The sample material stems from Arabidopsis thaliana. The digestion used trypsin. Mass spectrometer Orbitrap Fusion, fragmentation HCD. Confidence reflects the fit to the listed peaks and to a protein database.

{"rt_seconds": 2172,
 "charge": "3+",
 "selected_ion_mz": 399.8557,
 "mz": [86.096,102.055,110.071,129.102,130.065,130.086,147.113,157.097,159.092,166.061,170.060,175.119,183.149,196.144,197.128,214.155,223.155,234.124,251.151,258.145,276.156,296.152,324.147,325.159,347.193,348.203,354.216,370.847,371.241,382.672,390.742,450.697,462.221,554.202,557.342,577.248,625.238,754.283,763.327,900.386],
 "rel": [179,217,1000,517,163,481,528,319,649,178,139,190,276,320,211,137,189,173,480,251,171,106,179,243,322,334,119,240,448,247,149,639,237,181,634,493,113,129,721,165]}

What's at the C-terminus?
Lysine (K)

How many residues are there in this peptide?
Peptide length = 10 residues.

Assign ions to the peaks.
110.071: H immonium, 763.327: y6+, 159.092: W immonium, 450.697: y7++, 147.113: y1+, 129.102: y1-H2O+, 577.248: y5+, 130.086: y1-NH3+, 251.151: internal-LH, 348.203: internal-PLH, 347.193: y3+, 157.097: a2+, 258.145: y2-H2O+, 370.847: y9+++, 462.221: y4+, 102.055: E immonium, 223.155: internal-LH-CO, 554.202: internal-HWDD, 86.096: L/I immonium, 324.147: internal-HW, 276.156: y2+, 900.386: y7+, 296.152: internal-HW-CO

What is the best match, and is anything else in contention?
SPLHWDDAEK 0.99